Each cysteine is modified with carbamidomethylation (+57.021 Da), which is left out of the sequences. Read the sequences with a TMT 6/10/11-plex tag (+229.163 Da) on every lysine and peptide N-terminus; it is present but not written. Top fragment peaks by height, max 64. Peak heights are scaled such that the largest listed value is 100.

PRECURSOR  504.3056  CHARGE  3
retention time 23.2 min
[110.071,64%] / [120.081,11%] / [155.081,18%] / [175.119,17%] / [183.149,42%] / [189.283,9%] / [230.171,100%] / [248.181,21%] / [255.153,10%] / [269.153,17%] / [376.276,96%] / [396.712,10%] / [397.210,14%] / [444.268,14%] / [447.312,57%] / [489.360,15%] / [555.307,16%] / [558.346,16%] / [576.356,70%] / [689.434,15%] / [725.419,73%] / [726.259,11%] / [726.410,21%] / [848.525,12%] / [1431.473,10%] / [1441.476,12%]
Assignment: HTSLGPLEAK
How sure: 0.99
Modified residues: only the fixed ones | Mass error: +1.9 ppm | Intensity explained: 72% | Protein: Complement component C8 alpha chain (C8A, P07357) | Observed mass: 1509.895 Da | Order not shown by the fragments: H1-S3, L4-G5
Fragment annotation:
376.28,y1 +K
447.31,y2 +A
576.36,y3 +E
689.43,y4 +L
555.31,b3 +HTS
725.42,b5 +LG
558.35,y3-H2O
269.15,b3-H2O²⁺
155.08,internal GP
397.21,internal GPLE
110.07,immonium H
230.17,whole tag

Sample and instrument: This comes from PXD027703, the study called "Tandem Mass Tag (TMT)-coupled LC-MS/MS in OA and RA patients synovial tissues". In terms of species, the sample is from Homo sapiens. Cleavage enzyme: trypsin. Run on Q Exactive, fragmented with HCD.